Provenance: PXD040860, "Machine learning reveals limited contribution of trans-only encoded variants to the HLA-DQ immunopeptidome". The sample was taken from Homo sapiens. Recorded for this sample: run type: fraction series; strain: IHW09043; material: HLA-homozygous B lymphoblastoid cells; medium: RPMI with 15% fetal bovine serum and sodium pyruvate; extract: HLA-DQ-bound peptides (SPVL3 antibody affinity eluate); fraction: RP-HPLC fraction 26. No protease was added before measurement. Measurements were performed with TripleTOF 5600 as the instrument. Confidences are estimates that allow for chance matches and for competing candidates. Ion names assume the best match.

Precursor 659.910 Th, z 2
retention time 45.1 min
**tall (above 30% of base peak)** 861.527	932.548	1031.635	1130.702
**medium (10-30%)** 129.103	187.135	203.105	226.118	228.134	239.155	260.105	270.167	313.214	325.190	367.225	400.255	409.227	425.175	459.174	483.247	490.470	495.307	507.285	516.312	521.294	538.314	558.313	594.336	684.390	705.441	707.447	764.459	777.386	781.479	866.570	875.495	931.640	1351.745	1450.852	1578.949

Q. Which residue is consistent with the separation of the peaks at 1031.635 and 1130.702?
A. Here the gap is 99.067, a match for valine (V) with its residue mass of 99.068.

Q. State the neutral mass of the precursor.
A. That works out to 1317.805 Da: (m/z − 1.00728) × 2.

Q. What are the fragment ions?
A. b3 226.118, b4 325.190, b8 705.441, b10 861.527, b12 1031.635, b13 1130.702, int(VGA) 228.134

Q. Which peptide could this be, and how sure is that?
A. APGVIPGIVGAVVVA
Estimated probability: 99%

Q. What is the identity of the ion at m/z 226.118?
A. Ion b3 is the peak at m/z 226.118: the first 3 residues (APG), charge 1+.